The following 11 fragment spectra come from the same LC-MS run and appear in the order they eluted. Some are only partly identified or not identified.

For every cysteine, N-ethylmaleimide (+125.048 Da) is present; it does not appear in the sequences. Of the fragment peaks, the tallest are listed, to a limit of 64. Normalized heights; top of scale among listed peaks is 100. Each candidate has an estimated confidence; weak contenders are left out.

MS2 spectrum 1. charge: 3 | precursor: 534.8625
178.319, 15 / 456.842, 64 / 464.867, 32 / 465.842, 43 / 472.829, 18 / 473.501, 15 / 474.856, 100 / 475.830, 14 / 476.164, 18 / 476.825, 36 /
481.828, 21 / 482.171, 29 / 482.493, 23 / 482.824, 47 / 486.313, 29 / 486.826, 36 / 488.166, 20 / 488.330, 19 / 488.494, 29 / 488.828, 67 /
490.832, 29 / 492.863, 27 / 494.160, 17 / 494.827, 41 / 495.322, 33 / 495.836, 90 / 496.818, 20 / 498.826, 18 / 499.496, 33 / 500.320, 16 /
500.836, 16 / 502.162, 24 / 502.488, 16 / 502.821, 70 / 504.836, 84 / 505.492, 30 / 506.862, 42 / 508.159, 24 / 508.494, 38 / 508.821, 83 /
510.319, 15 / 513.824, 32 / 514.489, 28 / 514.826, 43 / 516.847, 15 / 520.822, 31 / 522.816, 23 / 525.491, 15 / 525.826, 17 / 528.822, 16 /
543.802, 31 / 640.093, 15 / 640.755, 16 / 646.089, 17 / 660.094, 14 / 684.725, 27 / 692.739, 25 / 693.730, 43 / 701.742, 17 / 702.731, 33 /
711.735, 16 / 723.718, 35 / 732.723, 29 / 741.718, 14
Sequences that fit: not identified
Precursor neutral mass: 1601.566 Da

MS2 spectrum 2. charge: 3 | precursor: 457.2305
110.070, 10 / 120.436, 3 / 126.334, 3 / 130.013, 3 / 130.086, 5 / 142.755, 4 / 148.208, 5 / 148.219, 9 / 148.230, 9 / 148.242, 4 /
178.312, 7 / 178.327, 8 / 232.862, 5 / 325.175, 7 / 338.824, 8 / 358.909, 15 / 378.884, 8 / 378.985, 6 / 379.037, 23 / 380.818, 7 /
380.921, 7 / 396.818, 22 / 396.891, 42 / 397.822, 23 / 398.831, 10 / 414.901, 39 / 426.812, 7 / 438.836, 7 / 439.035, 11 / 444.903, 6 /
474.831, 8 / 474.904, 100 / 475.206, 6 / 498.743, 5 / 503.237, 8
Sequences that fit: unknown
Precursor neutral mass: 1368.670 Da

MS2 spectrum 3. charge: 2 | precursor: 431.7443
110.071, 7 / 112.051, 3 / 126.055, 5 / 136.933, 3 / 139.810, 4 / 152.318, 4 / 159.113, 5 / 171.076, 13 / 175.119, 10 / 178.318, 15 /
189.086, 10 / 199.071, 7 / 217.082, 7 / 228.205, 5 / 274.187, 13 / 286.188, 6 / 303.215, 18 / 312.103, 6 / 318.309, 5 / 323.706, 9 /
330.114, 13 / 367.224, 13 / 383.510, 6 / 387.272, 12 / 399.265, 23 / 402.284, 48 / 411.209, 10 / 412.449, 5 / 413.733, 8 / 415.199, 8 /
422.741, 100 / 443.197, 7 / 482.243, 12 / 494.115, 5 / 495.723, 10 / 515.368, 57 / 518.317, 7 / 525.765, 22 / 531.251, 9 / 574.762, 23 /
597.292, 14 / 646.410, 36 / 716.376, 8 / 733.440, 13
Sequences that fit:
  ESMIVRK | 0.95
Formula: C36H67N11O11S | Mass error: -0.2 ppm | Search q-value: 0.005 | Precursor neutral mass: 861.474 Da
Fragment annotation:
189.086: a2
199.071: b2-18
217.082: b2
286.188: y2-17
303.215: y2
323.706: y5^2
330.114: b3-18
367.224: y6^2
402.284: y3
422.741: parent-18^2
443.197: b4-18
515.368: y4
646.410: y5
716.376: b6
733.440: y6

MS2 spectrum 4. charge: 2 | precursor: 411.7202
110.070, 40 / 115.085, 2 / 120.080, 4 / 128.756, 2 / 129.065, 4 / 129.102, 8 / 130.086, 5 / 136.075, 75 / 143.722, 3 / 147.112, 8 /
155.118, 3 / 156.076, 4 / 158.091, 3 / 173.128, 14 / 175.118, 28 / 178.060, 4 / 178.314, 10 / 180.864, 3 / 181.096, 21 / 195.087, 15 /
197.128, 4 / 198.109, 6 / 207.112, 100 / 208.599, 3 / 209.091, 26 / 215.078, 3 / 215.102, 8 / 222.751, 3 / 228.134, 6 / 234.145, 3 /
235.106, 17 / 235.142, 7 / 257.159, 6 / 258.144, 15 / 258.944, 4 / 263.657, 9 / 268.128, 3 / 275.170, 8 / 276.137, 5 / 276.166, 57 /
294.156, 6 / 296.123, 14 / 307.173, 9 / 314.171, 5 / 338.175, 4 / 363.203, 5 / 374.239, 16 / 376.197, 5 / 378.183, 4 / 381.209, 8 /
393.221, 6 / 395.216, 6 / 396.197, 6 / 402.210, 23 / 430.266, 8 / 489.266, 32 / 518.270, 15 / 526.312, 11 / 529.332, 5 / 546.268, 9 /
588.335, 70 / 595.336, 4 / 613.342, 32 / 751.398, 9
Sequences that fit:
  AYVDVQK | 0.95
Formula: C37H59N9O12 | Mass error: -3.0 ppm | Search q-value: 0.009 | Precursor neutral mass: 821.426 Da
Fragment annotation:
129.102: y1-18
130.086: y1-17
136.075: immonium Y
147.112: y1
207.112: a2
215.102: internal VD
228.134: internal VQ
235.106: b2
257.159: y2-18
258.144: y2-17
275.170: y2
314.171: internal VDV
374.239: y3
376.197: y6^2
489.266: y4
588.335: y5
751.398: y6

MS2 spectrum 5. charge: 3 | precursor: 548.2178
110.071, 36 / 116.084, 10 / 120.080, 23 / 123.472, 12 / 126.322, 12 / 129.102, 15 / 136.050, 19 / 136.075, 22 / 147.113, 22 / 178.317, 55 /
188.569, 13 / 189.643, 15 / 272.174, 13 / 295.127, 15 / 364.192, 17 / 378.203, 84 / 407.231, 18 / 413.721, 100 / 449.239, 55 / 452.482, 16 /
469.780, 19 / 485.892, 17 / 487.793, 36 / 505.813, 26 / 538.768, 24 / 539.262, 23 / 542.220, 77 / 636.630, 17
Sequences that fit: no peptide assigned
Precursor neutral mass: 1641.632 Da

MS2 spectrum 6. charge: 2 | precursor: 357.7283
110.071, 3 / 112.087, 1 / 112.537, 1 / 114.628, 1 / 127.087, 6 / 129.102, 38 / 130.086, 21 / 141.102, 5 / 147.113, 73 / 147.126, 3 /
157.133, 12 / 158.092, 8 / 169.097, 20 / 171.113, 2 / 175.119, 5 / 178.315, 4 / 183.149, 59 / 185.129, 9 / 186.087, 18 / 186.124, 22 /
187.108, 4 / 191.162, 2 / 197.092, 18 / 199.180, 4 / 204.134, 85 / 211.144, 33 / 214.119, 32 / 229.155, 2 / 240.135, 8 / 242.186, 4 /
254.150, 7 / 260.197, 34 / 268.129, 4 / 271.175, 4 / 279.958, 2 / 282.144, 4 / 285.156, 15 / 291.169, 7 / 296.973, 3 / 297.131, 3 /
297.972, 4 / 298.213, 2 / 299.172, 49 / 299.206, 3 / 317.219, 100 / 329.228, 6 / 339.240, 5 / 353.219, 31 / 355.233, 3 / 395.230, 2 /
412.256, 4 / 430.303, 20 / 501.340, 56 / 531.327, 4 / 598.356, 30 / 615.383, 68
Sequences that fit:
  VNAIIGK | 0.95
Formula: C32H59N9O9 | Mass error: -2.1 ppm | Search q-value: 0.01 | Precursor neutral mass: 713.442 Da
Fragment annotation:
129.102: y1-18
130.086: y1-17
147.113: y1
157.133: internal AI-28
158.092: internal NA-28
171.113: internal IG
185.129: internal AI
186.087: internal NA
186.124: a2
187.108: y2-17
197.092: b2-17
204.134: y2
214.119: b2
268.129: b3-17
285.156: b3
298.213: internal AII
299.172: internal NAI
299.206: y3-18
317.219: y3
355.233: internal AIIG
412.256: internal NAII
430.303: y4
501.340: y5
598.356: y6-17
615.383: y6

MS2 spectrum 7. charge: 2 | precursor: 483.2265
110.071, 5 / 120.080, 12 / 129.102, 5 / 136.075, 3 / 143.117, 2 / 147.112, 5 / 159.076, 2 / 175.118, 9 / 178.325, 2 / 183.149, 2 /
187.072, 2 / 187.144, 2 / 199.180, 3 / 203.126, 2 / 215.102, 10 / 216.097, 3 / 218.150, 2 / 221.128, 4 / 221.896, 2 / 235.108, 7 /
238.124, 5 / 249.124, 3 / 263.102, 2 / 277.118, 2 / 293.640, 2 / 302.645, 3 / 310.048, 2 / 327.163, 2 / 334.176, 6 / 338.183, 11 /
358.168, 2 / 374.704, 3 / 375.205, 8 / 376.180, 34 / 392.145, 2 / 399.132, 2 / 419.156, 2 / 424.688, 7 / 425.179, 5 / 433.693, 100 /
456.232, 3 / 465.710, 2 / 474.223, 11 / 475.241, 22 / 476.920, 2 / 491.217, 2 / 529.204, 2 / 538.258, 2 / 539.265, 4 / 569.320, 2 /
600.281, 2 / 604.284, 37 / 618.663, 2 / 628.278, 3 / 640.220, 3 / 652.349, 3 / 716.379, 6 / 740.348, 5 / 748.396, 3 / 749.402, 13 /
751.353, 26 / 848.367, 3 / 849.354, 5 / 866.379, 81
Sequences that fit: unknown
Precursor neutral mass: 964.438 Da

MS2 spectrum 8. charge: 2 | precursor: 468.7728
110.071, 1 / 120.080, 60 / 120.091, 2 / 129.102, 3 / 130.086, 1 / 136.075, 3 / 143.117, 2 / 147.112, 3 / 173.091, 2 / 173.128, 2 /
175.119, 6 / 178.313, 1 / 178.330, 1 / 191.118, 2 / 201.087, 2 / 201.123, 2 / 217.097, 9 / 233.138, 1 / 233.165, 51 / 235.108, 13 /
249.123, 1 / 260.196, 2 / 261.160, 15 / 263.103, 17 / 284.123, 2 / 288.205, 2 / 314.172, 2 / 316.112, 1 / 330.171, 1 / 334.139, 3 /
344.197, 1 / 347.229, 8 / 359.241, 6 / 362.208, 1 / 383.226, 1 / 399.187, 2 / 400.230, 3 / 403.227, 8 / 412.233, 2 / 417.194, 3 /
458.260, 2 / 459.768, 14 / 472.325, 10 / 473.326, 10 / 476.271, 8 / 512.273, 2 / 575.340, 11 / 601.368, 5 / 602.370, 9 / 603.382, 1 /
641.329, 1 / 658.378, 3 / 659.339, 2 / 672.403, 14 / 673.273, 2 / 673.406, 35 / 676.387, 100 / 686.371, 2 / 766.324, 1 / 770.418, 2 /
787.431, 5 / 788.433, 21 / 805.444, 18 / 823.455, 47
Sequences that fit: not identified
Precursor neutral mass: 935.531 Da
Part of the spectrum fits: FDAELALR/2 at m/z 467.75, with y1 175.119, b2 263.103, y2 288.205, b3 334.139, y3 359.241, y4 472.325, y5 601.368, y6 672.403, y7 787.431

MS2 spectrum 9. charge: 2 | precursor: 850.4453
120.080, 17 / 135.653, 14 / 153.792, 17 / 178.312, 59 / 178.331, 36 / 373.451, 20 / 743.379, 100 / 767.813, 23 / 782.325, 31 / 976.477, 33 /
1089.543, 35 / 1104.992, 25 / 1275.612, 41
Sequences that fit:
  TLPIGELTNDEGSVVR | 0.90
Formula: C72H122N20O27 | Mass error: -1.6 ppm | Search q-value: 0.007 | Precursor neutral mass: 1698.876 Da
Fragment annotation:
743.379: y14^2
976.477: y9
1089.543: y10
1275.612: y12

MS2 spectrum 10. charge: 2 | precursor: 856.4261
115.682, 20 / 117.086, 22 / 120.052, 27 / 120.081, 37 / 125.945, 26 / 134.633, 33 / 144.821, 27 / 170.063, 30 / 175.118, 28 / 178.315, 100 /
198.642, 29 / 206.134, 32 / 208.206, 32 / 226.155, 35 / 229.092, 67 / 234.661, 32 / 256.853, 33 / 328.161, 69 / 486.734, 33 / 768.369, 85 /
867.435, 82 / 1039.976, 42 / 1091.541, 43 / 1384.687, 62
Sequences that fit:
  NNVEFQLVGANMTFK | 0.90
Formula: C76H118N20O23S | Mass error: -1.3 ppm | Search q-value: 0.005 | Precursor neutral mass: 1710.838 Da
Fragment annotation:
120.081: immonium F
229.092: b2
328.161: b3
768.369: y7
867.435: y8
1091.541: y10-17
1384.687: y12

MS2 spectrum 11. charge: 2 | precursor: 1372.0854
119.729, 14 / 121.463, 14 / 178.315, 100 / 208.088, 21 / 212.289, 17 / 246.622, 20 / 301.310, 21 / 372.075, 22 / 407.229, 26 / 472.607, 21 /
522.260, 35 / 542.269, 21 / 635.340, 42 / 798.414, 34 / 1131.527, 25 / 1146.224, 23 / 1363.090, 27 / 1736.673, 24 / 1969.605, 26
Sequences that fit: unidentified
Precursor neutral mass: 2742.156 Da

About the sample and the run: Organisms in this study: Yarrowia lipolytica and Rhodotorula toruloides. Sample conditions: strain: IFO0880; material: cells; method: label-free data-dependent acquisition, Orbitrap Fusion Lumos. Enzyme: trypsin. Ion dissociation was performed by HCD.